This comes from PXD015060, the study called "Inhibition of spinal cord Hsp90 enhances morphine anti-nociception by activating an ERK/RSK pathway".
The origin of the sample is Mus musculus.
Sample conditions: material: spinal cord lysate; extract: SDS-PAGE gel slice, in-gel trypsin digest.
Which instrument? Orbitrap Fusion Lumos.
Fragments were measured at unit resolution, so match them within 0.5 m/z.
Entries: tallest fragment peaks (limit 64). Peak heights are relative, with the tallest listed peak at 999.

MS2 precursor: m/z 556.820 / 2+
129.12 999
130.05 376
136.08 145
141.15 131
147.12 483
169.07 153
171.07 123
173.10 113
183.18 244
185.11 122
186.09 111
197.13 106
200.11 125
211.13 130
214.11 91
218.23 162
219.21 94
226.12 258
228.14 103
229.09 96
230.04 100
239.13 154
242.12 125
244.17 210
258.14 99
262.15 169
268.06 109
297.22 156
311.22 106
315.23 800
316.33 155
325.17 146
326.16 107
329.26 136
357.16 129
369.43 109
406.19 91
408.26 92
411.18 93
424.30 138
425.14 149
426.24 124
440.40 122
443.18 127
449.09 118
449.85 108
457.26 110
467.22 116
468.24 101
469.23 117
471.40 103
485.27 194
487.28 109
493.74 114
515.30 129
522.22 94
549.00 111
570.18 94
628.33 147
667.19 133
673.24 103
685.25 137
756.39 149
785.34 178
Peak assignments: 147.12 = y1 +K, 218.23 = y2 +A, 315.23 = y3 +P, 515.30 = y5 +SL, 628.33 = y6 +I, 756.39 = y7 +Q, 357.16 = b3 +(ac)-ADK, 485.27 = b4 +Q, 685.25 = b6 +IS, 129.12 = y1-H2O, 200.11 = y2-H2O, 297.22 = y3-H2O, 211.13 = b2-H2O, 467.22 = b4-H2O, 329.26 = a3, 457.26 = a4
Peptide call: (ac)-ADKQISLPAK
Chance of being right: 0.99
Modified residues: acetylation on the N-terminus
Theoretical neutral mass: 1111.6237 Da
Source protein: Mitochondrial glutamate carrier 1 (Slc25a22, Q9D6M3)
Protein positions: 2-11
Neutral mass: 1111.625 Da
Stretches of unproven order: A1-K3